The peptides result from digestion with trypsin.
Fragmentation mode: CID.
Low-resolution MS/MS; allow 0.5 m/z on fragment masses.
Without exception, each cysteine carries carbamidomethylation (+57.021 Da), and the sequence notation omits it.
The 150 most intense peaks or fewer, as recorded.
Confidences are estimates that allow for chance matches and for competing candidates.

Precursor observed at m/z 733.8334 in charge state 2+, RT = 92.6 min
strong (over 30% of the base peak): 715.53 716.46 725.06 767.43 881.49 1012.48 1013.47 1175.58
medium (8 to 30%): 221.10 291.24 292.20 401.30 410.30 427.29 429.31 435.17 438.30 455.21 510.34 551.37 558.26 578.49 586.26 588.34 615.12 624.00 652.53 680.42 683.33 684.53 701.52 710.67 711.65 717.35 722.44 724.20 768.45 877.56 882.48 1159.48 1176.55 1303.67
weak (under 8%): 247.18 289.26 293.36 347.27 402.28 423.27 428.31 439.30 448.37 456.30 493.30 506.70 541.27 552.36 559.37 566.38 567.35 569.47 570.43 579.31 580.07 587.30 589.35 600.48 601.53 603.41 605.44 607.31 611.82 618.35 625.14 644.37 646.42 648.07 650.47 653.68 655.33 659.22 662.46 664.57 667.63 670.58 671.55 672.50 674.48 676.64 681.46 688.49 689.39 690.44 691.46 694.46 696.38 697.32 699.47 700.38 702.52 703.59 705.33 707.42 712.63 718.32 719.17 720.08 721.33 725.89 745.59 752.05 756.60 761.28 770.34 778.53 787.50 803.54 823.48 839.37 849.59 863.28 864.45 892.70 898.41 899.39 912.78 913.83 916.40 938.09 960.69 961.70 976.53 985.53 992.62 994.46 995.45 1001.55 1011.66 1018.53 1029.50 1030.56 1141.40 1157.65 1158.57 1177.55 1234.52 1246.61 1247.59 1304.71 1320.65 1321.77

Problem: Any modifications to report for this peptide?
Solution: No, there is none to report.

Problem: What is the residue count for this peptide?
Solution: 13 amino acid residues.

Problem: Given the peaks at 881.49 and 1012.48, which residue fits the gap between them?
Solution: They sit 130.99 apart, and that matches methionine (M) (residue mass 131.04).

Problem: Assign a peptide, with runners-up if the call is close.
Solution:
#1 YGAYMNSELFGSK	firm, 99%

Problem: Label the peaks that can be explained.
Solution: 221.10 is b2+, 291.24 is y3+, 292.20 is b3+, 427.29 is a4+, 438.30 is y4+, 439.30 is y4+ M+1, 455.21 is b4+, 456.30 is b4+ M+1, 551.37 is y5+, 552.36 is y5+ M+1, 558.26 is a5+, 586.26 is b5+, 587.30 is b5+ M+1, 588.34 is y10++, 624.00 is y11++, 652.53 is y12++, 680.42 is y6+, 681.46 is y6+ M+1, 683.33 is b6-NH3+, 700.38 is b6+, 725.06 is precursor-H2O++, 767.43 is y7+, 768.45 is y7+ M+1, 770.34 is b7-NH3+, 864.45 is y8-NH3+, 881.49 is y8+, 882.48 is y8+ M+1, 898.41 is b8-H2O+, 899.39 is b8-NH3+, 916.40 is b8+, 995.45 is y9-NH3+, 1012.48 is y9+, 1013.47 is y9+ M+1, 1029.50 is b9+, 1030.56 is b9+ M+1, 1159.48 is b10-NH3+, 1175.58 is y10+, 1176.55 is b10+, 1177.55 is b10+ M+1, 1246.61 is y11+, 1247.59 is y11+ M+1, 1303.67 is y12+, 1304.71 is y12+ M+1, 1320.65 is b12+, 1321.77 is b12+ M+1

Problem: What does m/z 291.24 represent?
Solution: m/z 291.24 is due to y3+, that is, the last 3 residues (GSK), charge 1+.

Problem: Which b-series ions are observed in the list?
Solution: b2, b3, b4, b5, b6, b8, b9, b10 and b12.

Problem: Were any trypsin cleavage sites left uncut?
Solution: No.